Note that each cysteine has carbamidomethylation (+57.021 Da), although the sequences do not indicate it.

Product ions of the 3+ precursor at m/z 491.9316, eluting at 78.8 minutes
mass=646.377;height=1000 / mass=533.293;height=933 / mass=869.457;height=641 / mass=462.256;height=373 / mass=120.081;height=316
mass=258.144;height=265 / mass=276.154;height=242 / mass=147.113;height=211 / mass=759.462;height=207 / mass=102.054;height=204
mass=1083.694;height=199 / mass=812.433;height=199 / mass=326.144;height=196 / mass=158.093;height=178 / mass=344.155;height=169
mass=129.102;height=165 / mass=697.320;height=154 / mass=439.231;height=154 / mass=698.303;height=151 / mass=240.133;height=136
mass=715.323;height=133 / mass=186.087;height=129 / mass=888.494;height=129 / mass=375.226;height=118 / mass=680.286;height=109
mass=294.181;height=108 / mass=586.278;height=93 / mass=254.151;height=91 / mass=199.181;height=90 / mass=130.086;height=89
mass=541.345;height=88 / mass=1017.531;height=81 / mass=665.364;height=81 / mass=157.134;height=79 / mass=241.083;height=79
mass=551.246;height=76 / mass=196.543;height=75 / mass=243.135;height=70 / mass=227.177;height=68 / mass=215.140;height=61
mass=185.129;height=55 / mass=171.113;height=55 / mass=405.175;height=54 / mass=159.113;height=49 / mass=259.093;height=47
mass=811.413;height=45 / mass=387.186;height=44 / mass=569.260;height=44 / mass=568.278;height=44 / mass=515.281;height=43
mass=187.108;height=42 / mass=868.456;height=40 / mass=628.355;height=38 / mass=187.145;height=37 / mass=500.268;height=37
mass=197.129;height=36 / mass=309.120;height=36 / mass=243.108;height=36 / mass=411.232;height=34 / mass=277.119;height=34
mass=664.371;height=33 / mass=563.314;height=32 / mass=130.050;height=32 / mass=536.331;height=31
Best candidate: NAGTIEEILASVEK 0.99
PTMs: none
Molecular formula: C63H108N16O24
Calculated mass: 1472.7722 Da
Share of listed intensity explained: 72%
Backbone bonds with an ion: 12 of 13
Protein: DUF1750-domain-containing protein (SMACR_02833, A0A8S9A2K1)
Protein positions: 436-449
Organism: Sordaria macrospora
Stretches of unproven order: N1-A2
Explained peaks:
y1	147.113
y2	276.154
y3	375.226
y4	462.256
y5	533.293
y6	646.377
y7	759.462
y8	888.494
y9	1017.531
y11 3+	411.232
b2	186.087
b3	243.108
b4	344.155
b6	586.278
b7	715.323
y1-H2O	129.102
y1-NH3	130.086
y2-H2O	258.144
y5-H2O	515.281
y6-H2O	628.355
y9-H2O 2+	500.268
b4-H2O	326.144
b5-H2O	439.231
b6-H2O	568.278
b6-NH3	569.260
b7-H2O	697.320
b7-NH3	698.303
a2	158.093
int(LA-CO)	157.134
int(SV-CO)	159.113
int(LA)	185.129
int(SV)	187.108
int(TI-CO)	187.145
int(TI-H2O)	197.129
int(IL-CO)	199.181
int(TI)	215.140
int(IL)	227.177
int(EE-H2O)	241.083
int(IE)	243.135
int(EE)	259.093
int(ASVE)	387.186
E immonium	102.054

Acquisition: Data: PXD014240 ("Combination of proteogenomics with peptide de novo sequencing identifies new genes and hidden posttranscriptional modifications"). The origin of the sample is Sordaria macrospora. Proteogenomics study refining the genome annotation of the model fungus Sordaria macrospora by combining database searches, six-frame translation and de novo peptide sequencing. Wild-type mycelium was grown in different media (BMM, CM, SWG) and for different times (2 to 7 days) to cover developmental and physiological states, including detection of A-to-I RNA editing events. Conditions of this sample: strain: R19027 (wild type); genotype: wild type; genome: PRJNA391581; material: mycelium; time: 7 days; medium: BMM liquid medium; method: trypsin digestion, pH 8. Peptides were generated by digestion with trypsin.